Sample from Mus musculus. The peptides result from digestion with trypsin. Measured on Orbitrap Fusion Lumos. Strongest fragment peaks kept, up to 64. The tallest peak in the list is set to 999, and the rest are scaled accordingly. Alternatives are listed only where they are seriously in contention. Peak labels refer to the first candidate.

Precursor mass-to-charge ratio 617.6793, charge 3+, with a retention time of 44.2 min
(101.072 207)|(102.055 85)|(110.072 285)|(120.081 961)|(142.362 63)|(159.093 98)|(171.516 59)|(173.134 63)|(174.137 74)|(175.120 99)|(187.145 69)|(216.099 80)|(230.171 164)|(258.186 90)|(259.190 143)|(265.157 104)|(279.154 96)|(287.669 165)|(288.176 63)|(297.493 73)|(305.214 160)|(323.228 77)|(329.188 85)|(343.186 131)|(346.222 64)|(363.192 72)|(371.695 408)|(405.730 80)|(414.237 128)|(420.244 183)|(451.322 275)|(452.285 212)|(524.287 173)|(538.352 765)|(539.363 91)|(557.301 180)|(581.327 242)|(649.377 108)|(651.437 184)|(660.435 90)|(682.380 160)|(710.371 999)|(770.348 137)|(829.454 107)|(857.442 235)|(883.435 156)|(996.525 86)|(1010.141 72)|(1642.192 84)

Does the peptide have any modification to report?
Yes, list a TMTpro tag on the N-terminus and a TMTpro tag on K10.

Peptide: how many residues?
10 residues in total.

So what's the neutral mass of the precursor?
1850.016 Da, from (m/z − 1.00728) × 3.

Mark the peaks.
451.322 -> y1 | 538.352 -> y2 | 651.437 -> y3 | 452.285 -> b1 | 581.327 -> b2 | 710.371 -> b3 | 857.442 -> b4 | 682.380 -> a3 | 216.099 -> int. NT | 101.072 -> Imm-Q | 102.055 -> Imm-E | 120.081 -> Imm-F | 305.214 -> tag ion

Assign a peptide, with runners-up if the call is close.
[+304.2071]-FEEFQNTLSK[+304.2071]
Assignment confidence: very strong, 99%

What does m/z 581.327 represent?
Identity of m/z 581.327: b2 - the first 2 residues (FE), charge 1+.

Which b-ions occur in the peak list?
b1, b2, b3 and b4.

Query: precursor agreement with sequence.
That is an error of +4.8 ppm, since the calculated m/z is 617.6763.